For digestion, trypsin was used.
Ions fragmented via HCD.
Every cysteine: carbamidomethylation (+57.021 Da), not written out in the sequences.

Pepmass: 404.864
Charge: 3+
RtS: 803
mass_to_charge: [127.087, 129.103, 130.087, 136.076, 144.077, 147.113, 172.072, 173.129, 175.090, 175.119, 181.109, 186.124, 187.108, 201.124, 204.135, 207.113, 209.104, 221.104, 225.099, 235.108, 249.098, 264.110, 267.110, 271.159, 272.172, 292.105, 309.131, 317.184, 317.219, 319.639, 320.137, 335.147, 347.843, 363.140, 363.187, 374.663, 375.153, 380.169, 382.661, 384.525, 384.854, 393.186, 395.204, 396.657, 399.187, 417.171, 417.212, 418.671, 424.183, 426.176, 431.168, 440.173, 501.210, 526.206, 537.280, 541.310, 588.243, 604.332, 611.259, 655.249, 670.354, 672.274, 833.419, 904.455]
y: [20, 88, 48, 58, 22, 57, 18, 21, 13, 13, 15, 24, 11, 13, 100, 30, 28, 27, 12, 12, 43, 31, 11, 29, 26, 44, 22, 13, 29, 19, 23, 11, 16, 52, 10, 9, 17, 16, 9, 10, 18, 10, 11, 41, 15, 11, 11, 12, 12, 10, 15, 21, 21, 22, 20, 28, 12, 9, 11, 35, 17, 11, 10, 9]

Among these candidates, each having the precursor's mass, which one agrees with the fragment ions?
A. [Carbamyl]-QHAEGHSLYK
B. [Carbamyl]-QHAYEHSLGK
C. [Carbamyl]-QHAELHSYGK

The answer is [Carbamyl]-QHAYEHSLGK, option B. The counts of b and y ions that match are 7 for A, 13 for B and 8 for C.

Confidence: 0.99
Labelled peaks: 129.103 -> y1-H2O, 130.087 -> y1-NH3, 136.076 -> immonium Y, 144.077 -> a1, 147.113 -> y1, 172.072 -> b1, 173.129 -> internal SL-CO, 181.109 -> internal HA-CO, 186.124 -> y2-H2O, 187.108 -> y2-NH3, 201.124 -> internal SL, 204.135 -> y2, 207.113 -> internal AY-CO, 209.104 -> internal HA, 225.099 -> internal HS, 235.108 -> internal AY, 249.098 -> internal EH-H2O, 267.110 -> internal EH, 271.159 -> y5++, 292.105 -> b2-NH3, 309.131 -> b2, 317.219 -> y3, 347.843 -> y9+++, 363.140 -> b3-NH3, 380.169 -> b3, 395.204 -> internal HSLG, 396.657 -> b6-NH3++, 399.187 -> parent-NH3+++, 417.212 -> y7++, 440.173 -> b7-NH3++, 501.210 -> internal HAYE, 526.206 -> b4-NH3, 541.310 -> y5, 655.249 -> b5-NH3, 670.354 -> y6, 672.274 -> b5, 833.419 -> y7, 904.455 -> y8